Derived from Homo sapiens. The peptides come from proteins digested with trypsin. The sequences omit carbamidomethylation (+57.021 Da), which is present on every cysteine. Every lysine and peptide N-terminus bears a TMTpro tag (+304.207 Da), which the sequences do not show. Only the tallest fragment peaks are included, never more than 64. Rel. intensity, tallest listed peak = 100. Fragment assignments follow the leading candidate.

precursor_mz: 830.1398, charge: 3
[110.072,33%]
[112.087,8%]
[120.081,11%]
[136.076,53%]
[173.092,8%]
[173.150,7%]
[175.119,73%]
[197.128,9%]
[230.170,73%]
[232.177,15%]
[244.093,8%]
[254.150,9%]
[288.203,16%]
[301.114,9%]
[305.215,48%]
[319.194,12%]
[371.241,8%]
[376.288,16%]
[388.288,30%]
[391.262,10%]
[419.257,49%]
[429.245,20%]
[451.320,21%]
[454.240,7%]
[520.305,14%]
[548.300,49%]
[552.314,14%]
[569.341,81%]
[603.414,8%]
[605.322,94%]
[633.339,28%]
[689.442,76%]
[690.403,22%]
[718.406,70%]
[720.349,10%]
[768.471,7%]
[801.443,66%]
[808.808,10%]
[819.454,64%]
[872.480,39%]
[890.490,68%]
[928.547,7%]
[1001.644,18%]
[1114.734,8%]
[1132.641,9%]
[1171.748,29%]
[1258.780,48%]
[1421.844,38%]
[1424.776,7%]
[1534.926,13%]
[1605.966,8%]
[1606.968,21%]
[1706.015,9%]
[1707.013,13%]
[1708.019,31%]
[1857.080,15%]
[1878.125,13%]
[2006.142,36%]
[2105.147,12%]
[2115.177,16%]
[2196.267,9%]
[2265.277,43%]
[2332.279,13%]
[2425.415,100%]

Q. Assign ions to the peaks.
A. 112.087 = imm. R-NH3; 136.076 = imm. Y; 175.119 = y1; 288.203 = y2; 305.215 = tag ion; 371.241 = y3-CH4SO; 391.262 = a1; 419.257 = b1; 520.305 = a2; 548.300 = b2; 569.341 = y5-CH4SO; 603.414 = int GLK; 605.322 = b3; 633.339 = y5; 718.406 = b4; 801.443 = b5-H2O; 808.808 = prec-CH4SO^3; 819.454 = b5; 872.480 = b6-H2O; 890.490 = b6; 928.547 = b12^2; 1001.644 = y6-CH4SO; 1114.734 = y7-CH4SO; 1171.748 = y8-CH4SO; 1258.780 = y9-CH4SO; 1421.844 = y10-CH4SO; 1534.926 = y11-CH4SO; 1605.966 = y12-CH4SO; 1707.013 = y13-CH4SO

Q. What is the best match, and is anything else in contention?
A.
#1 NEGITALYSGLKPTM[Oxidation]IR	near certain

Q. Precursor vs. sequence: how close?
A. -1.6 ppm, based on a calculated m/z of 830.1412.

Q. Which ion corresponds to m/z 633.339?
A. The identity of the m/z 633.339 peak is y5: the last 5 residues (PTMIR), charge 1+.